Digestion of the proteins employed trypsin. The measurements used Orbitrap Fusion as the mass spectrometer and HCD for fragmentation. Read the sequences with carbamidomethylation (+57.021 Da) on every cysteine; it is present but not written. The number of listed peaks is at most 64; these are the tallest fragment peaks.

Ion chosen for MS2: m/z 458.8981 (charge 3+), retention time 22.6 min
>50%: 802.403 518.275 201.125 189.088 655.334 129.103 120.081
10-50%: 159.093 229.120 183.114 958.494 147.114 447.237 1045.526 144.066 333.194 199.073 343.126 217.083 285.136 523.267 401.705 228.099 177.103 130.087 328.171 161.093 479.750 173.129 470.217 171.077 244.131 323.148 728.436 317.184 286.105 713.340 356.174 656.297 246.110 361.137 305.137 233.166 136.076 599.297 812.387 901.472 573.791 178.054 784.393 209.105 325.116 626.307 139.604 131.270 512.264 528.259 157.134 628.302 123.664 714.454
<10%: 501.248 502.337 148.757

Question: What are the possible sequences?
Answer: IDTSGVFHANWK (0.99)

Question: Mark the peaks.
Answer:
ion	m/z
immonium F	120.081
y1-H2O	129.103
y1-NH3	130.087
y1	147.114
immonium W	159.093
internal-TS-CO	161.093
internal-TS-H2O	171.077
internal-TS	189.088
internal-DT-H2O	199.073
a2	201.125
internal-HA	209.105
internal-DT	217.083
internal-TSG-H2O	228.099
b2	229.120
internal-SGV	244.131
internal-TSG	246.110
internal-FH	285.136
internal-HAN	323.148
y5^2+	328.171
y2	333.194
internal-FHA	356.174
internal-DTSG	361.137
y6^2+	401.705
y3	447.237
internal-FHAN	470.217
y8^2+	479.750
y4-NH3	501.248
y4	518.275
y9^2+	523.267
y10^2+	573.791
y5	655.334
y6	802.403
y7	901.472
y8	958.494
y9	1045.526

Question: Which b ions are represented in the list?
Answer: b2.

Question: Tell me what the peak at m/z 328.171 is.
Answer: The signal at m/z 328.171 is annotated y5^2+: the last 5 residues (HANWK), charge 2+.

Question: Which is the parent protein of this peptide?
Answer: 6-phosphogluconate dehydrogenase, decarboxylating (gnd, Q1PUZ1, Kuenenia stuttgartiensis), residues 459 to 470.

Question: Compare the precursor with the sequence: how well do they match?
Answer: The error is -0.2 ppm, given a calculated m/z of 458.8982.